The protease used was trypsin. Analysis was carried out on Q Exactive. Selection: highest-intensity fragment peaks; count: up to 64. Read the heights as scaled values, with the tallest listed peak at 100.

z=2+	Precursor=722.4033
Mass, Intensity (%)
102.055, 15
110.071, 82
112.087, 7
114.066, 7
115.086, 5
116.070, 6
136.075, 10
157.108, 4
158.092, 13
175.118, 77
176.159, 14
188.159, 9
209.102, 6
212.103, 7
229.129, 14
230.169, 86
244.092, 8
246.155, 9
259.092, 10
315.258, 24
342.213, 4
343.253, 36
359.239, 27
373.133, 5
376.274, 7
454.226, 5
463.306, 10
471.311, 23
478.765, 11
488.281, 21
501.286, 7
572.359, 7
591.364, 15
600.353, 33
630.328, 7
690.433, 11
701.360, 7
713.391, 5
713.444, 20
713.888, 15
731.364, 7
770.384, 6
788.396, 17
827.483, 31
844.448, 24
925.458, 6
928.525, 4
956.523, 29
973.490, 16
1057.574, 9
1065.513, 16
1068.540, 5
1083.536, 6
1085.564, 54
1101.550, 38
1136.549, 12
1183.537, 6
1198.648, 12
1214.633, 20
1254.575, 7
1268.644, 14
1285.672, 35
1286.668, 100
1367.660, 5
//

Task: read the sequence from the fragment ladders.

The precursor, m/z 722.4033 with charge state 2+, has neutral mass 1442.792 Da.

y ladder, starting at 19.018 for water plus a proton, read from the C-terminus:
y1 175.118: +156.100 = R
y2 246.155: +71.037 = A
y3 359.239: +113.084 = L/I
y4 488.281: +129.042 = E
y6 731.364: +243.083 = possibly D + Q, or E + N, or G + W (order not shown)
y7 844.448: +113.084 = L/I
y8 973.490: +129.042 = E
y9 1101.550: +128.060 = Q
Taking the last y ion from MH+ leaves 342.25 = L/I with the terminal +229.16

In the b series, reading runs from the N-terminus and begins at a proton (1.007):
b1 343.253: +342.246 = L/I with the terminal +229.16
b2 471.311: +128.058 = Q
b3 600.353: +129.042 = E
b4 713.444: +113.091 = L/I
b5 827.483: +114.039 = N
b6 956.523: +129.040 = E
b7 1085.564: +129.041 = E
b8 1198.648: +113.084 = L/I
The whole peptide (MH+ - H2O) lies 227.14 above the last b ion, matching possibly A + R, or L/I + N, or Q + V (order not shown)

Spectrum assigned to [TMT6plex]-LQELNEEIAR (calc. 1442.793 Da). The masses do not tell L from I, so that choice is not read from the ladders.

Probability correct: 99%
What each peak is:
immonium E	102.055
immonium R-NH3	112.087
y1-H2O+	157.108
y1-NH3+	158.092
y1+	175.118
y2-NH3+	229.129
cleaved tag	230.169
NE internal	244.092
y2+	246.155
EE internal	259.092
a1+	315.258
y3-NH3+	342.213
b1+	343.253
y3+	359.239
NEE internal	373.133
b2+	471.311
y4+	488.281
a3+	572.359
b3+	600.353
p-H2O++	713.391
b4+	713.444
p-NH3++	713.888
y6+	731.364
b5+	827.483
y7+	844.448
a6+	928.525
b6+	956.523
y8+	973.490
a7+	1057.574
b7-NH3+	1068.540
y9-H2O+	1083.536
b7+	1085.564
y9+	1101.550
b8+	1198.648